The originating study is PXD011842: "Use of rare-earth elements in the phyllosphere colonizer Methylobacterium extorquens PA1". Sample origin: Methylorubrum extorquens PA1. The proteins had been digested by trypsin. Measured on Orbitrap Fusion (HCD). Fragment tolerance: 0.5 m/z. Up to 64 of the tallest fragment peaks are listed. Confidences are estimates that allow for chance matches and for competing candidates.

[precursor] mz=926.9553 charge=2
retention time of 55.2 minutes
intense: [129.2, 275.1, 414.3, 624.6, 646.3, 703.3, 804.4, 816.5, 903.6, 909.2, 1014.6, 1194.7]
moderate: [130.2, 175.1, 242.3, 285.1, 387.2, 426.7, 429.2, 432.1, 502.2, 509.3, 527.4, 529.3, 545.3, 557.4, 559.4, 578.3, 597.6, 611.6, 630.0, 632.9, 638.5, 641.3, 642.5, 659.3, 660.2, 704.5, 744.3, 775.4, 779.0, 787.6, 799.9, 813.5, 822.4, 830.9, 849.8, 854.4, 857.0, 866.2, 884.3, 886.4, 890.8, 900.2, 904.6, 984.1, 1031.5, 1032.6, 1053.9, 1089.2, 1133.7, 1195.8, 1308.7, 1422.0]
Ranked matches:
1. DTGTGLNYQSIGSGGGIKQ (99%)
Mods: none; Matched intensity: 52%; Bond coverage: 11 of 18; Precursor neutral mass: 1851.896 Da; Residues the ladder does not order: D1-G5, G15-I17, K18-Q19
Marked peaks: 129.2 y1-H2O or y2-H2O^2, 275.1 y2, 432.1 b5, 502.2 y5, 545.3 b6, 559.4 y6, 641.3 b7-H2O, 642.5 b7-H2O 13C, 646.3 y7, 659.3 b7, 703.3 y8, 704.5 y8 13C, 804.4 b8-H2O, 816.5 y9, 822.4 b8, 886.4 y10-NH3, 903.6 y10, 904.6 y10 13C, 1031.5 y11, 1032.6 y11 13C, 1194.7 y12, 1195.8 y12 13C, 1308.7 y13